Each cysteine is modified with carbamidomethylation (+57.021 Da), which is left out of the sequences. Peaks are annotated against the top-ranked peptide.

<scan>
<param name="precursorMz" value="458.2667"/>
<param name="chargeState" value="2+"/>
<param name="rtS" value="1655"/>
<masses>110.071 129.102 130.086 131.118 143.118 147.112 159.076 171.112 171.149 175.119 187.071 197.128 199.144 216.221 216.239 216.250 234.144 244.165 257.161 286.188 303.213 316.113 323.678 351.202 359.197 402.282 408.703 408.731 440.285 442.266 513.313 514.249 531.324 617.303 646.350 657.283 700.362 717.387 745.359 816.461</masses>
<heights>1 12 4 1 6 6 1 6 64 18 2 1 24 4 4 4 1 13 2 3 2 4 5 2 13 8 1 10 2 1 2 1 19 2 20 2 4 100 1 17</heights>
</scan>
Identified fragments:
  143.12 int VA-CO
  159.08 int AD-CO
  171.11 int VA
  171.15 a2
  175.12 y1
  187.07 int AD
  199.14 b2
  257.16 y4-H2O++
  286.19 y2-NH3
  303.21 y2
  316.11 int ADE
  323.68 y5++
  359.20 y6++
  402.28 y3
  408.73 y7++
  513.31 y4-H2O
  514.25 b5
  531.32 y4
  646.35 y5
  700.36 y6-NH3
  717.39 y6
  816.46 y7
Top candidate: VVADEVKR, 99%
Theoretical neutral mass: 914.5185 Da; Intensity explained: 84%; Protein match: Carbon monoxide-induced hydrogenase, large subunit (NAMH_1057, B9L9Z8); Measured neutral mass: 914.519 Da; Residues whose order the peaks leave open: none

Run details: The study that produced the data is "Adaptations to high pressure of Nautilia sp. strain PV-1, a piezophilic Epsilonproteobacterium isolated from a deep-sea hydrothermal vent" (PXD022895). The sample was taken from Nautilia sp. PV-1. The sample: strain: PV-1; material: cells; genome: NZ_CP026530. The proteins underwent trypsin digestion. Acquisition was done on Q Exactive HF.